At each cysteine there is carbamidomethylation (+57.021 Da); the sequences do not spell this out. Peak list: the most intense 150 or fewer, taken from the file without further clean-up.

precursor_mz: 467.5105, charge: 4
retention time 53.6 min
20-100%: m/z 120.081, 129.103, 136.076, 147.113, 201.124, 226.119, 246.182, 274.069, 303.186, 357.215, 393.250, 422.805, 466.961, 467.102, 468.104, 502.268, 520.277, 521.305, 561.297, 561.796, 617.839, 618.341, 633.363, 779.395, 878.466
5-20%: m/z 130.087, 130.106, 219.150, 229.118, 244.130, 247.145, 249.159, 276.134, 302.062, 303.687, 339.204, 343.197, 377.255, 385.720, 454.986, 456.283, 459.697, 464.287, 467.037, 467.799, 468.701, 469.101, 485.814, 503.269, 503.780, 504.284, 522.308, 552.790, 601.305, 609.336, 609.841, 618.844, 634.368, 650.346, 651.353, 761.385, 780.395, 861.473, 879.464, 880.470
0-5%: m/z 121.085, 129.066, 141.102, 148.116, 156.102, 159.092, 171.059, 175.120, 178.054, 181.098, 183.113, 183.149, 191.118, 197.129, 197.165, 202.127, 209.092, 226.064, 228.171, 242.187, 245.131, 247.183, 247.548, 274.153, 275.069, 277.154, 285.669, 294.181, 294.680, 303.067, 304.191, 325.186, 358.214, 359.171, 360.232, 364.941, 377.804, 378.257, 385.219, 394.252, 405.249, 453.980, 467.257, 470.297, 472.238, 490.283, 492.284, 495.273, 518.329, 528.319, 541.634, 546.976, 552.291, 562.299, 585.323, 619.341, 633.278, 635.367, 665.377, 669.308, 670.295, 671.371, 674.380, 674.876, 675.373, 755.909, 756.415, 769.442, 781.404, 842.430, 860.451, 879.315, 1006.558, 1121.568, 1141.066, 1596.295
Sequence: LN(deam)KYILDKVEEGAFVK
Chance of being right: 99%
Molecular formula: C87H139N19O26 | Error: -0.5 ppm | Share of listed intensity explained: 68% | From protein: Differentially expressed in FDCP 6 homolog (DEF6, Q9H4E7) | Protein positions: 72-87 | Precursor neutral mass: 1866.013 Da | Residues whose order the peaks leave open: none
Peak identities: imm. F 120.08 | imm. F 13C 121.09 | internal-GA 129.07 | y1-H2O 129.10 | y1-NH3 130.09 | y1-H2O 13C 130.11 | imm. Y 136.08 | y1 147.11 | y1 13C 148.12 | y3²⁺ 197.13 | a2 201.12 | a2 13C 202.13 | internal-FV-CO 219.15 | y2-H2O 228.17 | b2 229.12 | internal-N(deam)K 244.13 | internal-N(deam)K 13C 245.13 | y2 246.18 | internal-FV 247.15 | internal-YI-CO 249.16 | internal-GAF 276.13 | internal-YI 277.15 | b3-H2O 339.20 | internal-DKV 343.20 | b3 357.22 | y3 393.25 | y3 13C 394.25 | internal-KYI 405.25 | internal-LDKV 456.28 | y4 464.29 | internal-ILDK 470.30 | internal-DKVE 472.24 | a4 492.28 | y9-NH3²⁺ 495.27 | b4-H2O 502.27 | b4-H2O 13C 503.27 | y9²⁺ 503.78 | y9²⁺ 13C 504.28 | b4 520.28 | y5 521.31 | y5 13C 522.31 | y14³⁺ 546.98 | y10-H2O²⁺ 552.29 | y10²⁺ 561.30 | y10²⁺ 13C 561.80 | y10²⁺ 13C2 562.30 | y15³⁺ 585.32 | y11²⁺ 617.84 | y11²⁺ 13C 618.34 | y11²⁺ 13C2 618.84 | y11²⁺ 13C3 619.34 | b5 633.36 | b5 13C 634.37 | b5 13C2 635.37 | y6 650.35 | y6 13C 651.35 | y12-H2O²⁺ 665.38 | y12²⁺ 674.38 | y12²⁺ 13C 674.88 | y12²⁺ 13C2 675.37 | y13²⁺ 755.91 | y13²⁺ 13C 756.42 | y7-H2O 761.39 | y7 779.40 | y7 13C 780.40 | y7 13C2 781.40 | y8-H2O 860.45 | b7 861.47 | y8 878.47 | y8 13C 879.46 | y8 13C2 880.47 | y9 1006.56

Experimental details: The sample was obtained from Homo sapiens. Fragmentation method: HCD.